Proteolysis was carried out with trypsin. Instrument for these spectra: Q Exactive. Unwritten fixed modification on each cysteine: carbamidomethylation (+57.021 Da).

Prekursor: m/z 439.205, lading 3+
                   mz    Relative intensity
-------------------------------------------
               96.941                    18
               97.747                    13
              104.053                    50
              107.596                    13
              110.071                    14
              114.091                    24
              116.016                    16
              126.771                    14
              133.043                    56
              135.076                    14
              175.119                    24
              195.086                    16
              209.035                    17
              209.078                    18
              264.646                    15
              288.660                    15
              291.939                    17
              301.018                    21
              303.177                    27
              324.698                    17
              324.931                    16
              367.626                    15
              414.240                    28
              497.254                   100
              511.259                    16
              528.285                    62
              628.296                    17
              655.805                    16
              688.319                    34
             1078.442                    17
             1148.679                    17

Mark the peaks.
175.12 y1, 303.18 y2, 497.25 y4, 628.30 y5, 414.24 b4, 528.29 b5, 264.65 b5++, 688.32 b6, 511.26 b5-NH3, 195.09 internal-GH, 104.05 imm. M, 110.07 imm. H, 133.04 imm. C(cam)

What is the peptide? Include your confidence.
RISGNCMGHQR [very high, 99%]